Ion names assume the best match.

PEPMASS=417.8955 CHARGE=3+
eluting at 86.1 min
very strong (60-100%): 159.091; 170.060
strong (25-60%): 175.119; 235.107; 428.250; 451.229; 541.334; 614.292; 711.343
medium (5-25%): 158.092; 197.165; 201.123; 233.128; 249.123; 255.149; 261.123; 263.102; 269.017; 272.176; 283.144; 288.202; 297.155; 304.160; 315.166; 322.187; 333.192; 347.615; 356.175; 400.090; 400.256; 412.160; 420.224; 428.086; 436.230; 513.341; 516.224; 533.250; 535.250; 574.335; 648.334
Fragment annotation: 175.119 (y1 +R), 304.160 (y2 +E), 451.229 (y3 +F), 614.292 (y4 +Y), 711.343 (y5 +P), 356.175 (y5²⁺), 315.166 (b3 +KGE), 428.250 (b4 +I), 541.334 (b5 +L), 158.092 (y1-NH3), 297.155 (b3-H2O), 400.256 (a4), 513.341 (a5)
Peptide candidates:
- KGEILPYFER	0.99
Formula: C59H90N14O16
Monoisotopic mass: 1250.6659 Da
Precursor mass error: -1.0 ppm
Intensity explained: 41%
Bonds covered: 7 of 9
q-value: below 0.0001
From protein: Molybdate ABC transporter, ATP-binding protein (modC, Q5LVK4)
Taxon: Ruegeria pomeroyi

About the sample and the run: Species listed for the study: Alteromonas macleodii and Ruegeria pomeroyi DSS-3. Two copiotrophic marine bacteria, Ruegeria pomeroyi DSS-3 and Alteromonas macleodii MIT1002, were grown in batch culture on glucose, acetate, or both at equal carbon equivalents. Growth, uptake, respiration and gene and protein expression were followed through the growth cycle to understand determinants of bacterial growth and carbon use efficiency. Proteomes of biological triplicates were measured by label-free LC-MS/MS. Conditions of this sample: strain: DSS-3; material: cells; medium: acetate. Protease used: trypsin. Instrument used: Orbitrap Fusion.